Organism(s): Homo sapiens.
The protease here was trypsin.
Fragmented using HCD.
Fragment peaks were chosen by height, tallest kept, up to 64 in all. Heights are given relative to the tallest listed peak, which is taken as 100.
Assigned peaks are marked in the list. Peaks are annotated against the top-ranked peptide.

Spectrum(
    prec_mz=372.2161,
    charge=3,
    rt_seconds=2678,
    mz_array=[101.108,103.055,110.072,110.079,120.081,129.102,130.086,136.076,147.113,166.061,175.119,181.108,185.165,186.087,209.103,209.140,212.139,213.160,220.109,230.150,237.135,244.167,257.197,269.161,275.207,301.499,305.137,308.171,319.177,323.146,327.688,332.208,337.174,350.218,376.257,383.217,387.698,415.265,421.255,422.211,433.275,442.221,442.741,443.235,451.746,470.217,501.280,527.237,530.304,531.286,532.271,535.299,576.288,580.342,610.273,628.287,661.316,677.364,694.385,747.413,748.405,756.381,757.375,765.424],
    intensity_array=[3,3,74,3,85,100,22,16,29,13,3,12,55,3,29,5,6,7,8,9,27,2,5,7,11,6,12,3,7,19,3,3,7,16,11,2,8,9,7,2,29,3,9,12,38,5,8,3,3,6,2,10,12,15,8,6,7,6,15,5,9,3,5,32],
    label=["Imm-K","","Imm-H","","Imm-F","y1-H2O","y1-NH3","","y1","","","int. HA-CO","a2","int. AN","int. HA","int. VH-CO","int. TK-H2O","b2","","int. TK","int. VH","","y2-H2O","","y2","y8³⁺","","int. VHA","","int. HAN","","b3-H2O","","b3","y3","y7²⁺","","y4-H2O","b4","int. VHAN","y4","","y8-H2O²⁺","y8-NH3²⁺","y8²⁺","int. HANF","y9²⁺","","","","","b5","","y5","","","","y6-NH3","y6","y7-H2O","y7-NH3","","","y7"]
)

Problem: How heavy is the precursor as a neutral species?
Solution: Applying (m/z − 1.00728) × 3 yields 1113.626 Da.

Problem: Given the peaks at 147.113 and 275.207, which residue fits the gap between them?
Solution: A gap of 128.094 fits lysine (K), residue mass 128.095.

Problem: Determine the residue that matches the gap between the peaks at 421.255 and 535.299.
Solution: The step is 114.044; asparagine (N) has residue mass 114.043 and matches it.

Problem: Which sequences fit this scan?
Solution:
#1 LVHANFGTKK: 99%